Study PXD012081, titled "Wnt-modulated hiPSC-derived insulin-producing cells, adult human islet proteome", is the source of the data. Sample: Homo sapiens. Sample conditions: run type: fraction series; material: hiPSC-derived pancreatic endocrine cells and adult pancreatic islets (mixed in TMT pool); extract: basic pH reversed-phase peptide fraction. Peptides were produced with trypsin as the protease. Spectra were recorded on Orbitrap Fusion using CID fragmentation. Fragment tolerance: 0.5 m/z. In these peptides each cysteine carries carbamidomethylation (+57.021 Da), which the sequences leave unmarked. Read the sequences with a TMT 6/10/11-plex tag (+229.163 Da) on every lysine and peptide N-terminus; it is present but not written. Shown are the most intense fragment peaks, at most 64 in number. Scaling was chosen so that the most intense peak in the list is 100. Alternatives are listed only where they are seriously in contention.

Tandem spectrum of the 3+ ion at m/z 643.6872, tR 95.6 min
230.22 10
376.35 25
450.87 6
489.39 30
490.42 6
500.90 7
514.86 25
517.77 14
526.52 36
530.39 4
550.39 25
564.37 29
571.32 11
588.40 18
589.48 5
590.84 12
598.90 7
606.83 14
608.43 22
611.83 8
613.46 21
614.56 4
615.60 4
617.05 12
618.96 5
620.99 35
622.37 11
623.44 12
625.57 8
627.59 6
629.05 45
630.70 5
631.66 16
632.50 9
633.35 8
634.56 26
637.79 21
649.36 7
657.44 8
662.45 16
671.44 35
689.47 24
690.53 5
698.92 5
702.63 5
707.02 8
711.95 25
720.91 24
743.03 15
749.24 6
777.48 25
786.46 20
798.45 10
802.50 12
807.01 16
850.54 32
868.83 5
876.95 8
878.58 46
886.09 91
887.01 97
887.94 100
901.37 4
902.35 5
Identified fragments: 376.35 (y1), 489.39 (y2), 588.40 (y3), 689.47 (y4), 802.50 (y5), 590.84 (y8(2+)), 634.56 (y9(2+)), 743.03 (y11(2+)), 807.01 (y12(2+)), 749.24 (b5), 450.87 (b6(2+)), 514.86 (b7(2+)), 564.37 (b8(2+)), 620.99 (b9(2+)), 671.44 (b10(2+)), 720.91 (b11(2+)), 777.48 (b12(2+)), 571.32 (y3-NH3), 611.83 (b9-H2O(2+)), 711.95 (b11-H2O(2+)), 662.45 (b4 or b10-H2O(2+)), 637.79 (precursor-H2O(3+)), 490.42 (y2 M+1), 589.48 (y3 M+1), 690.53 (y4 M+1)
Best match: SQGCSEQVLTVLK, carrying a sodium ion in place of a proton (+21.982 Da) at an undetermined site - 0.90
Neutral mass: 1928.040 Da